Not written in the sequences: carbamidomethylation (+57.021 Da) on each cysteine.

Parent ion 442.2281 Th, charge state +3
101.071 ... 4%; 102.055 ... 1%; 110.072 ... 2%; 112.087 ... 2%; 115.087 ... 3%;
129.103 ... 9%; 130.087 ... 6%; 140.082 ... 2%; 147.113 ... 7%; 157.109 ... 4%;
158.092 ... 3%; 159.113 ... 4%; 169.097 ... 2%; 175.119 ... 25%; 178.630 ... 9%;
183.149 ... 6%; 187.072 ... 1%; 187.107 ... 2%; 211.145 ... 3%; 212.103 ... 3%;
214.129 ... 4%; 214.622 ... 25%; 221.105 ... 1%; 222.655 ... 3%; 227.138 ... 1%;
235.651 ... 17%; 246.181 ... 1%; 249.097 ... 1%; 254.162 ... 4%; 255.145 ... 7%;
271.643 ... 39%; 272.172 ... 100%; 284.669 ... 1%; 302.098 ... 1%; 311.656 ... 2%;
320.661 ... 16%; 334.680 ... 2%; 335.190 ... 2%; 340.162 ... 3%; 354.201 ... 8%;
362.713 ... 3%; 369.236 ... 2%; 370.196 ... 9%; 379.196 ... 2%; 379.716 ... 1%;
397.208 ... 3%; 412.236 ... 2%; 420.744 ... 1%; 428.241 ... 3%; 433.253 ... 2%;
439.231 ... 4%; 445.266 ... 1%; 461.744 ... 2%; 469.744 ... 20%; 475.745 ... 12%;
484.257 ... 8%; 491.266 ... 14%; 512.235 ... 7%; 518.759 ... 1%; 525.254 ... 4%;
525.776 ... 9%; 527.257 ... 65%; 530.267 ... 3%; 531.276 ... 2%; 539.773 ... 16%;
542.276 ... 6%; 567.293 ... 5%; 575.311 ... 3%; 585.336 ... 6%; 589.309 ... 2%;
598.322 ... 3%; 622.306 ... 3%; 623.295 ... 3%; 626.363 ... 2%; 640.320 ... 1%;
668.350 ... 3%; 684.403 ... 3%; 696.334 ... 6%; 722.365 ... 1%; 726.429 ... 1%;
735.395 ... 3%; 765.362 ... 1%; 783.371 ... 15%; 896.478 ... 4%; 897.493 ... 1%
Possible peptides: {"GGRRDPIADDPR": "99%"}
Formula: C53H89N21O19
Intensity explained: 52%
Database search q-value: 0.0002
From protein: FHA domain-containing protein (FRAAL6520, Q0RBP1)
Organism: Frankia alni
Measured neutral mass: 1323.662 Da
Stretches of unproven order: G1-R4, P6-D9
Annotation: [(112.09, "immonium R-NH3"), (157.11, "y1-H2O"), (158.09, "y1-NH3"), (175.12, "y1"), (183.15, "internal PI-CO"), (187.07, "internal AD"), (211.15, "internal PI"), (214.13, "b4++"), (254.16, "y2-H2O"), (255.15, "y2-NH3"), (271.64, "b5++"), (272.17, "y2"), (302.10, "internal ADD"), (311.66, "b6-NH3++"), (397.21, "internal DPIA"), (469.74, "b9++"), (512.24, "internal PIADD"), (518.76, "y9-H2O++"), (525.25, "b5-NH3"), (527.26, "b10++"), (542.28, "b5"), (622.31, "b6-NH3"), (735.40, "b7-NH3")]

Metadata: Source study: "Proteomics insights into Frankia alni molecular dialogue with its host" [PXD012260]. The sample material stems from Frankia alni ACN14a. Conditions of this sample: strain: ACN14a. The proteins underwent trypsin digestion. Measurements were performed with Q Exactive as the instrument.